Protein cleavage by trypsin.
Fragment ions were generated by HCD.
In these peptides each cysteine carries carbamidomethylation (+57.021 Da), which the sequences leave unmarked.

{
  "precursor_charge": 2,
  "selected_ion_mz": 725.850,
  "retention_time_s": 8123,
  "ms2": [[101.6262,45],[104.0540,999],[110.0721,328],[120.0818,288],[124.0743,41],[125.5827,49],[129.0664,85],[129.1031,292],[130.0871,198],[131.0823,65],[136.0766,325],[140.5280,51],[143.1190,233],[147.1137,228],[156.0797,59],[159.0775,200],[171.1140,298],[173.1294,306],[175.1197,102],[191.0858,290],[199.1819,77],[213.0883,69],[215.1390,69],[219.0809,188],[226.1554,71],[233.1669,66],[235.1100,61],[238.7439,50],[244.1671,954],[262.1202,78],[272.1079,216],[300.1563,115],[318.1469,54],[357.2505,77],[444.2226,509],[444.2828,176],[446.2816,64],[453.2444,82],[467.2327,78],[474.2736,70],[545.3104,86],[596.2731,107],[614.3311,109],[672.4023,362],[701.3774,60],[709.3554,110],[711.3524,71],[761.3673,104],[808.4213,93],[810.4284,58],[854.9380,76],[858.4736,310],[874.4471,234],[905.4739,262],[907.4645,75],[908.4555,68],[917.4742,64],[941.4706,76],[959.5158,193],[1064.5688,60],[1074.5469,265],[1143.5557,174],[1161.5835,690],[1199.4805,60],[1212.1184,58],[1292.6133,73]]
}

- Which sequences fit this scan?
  {"ASMSDTWDLSLPK": 0.99}

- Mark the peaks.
  imm M at 104.0540 | y1-H2O at 129.1031 | y1-NH3 at 130.0871 | a2 at 131.0823 | y1 at 147.1137 | b2 at 159.0775 | int. SM-CO at 191.0858 | int. SM at 219.0809 | y2-H2O at 226.1554 | y2 at 244.1671 | a3 at 262.1202 | b3-H2O at 272.1079 | y3 at 357.2505 | y4 at 444.2828 | y6 at 672.4023 | y7 at 858.4736 | y8 at 959.5158 | y9 at 1074.5469 | y10-H2O at 1143.5557 | y10 at 1161.5835 | y11 at 1292.6133

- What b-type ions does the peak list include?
  b2.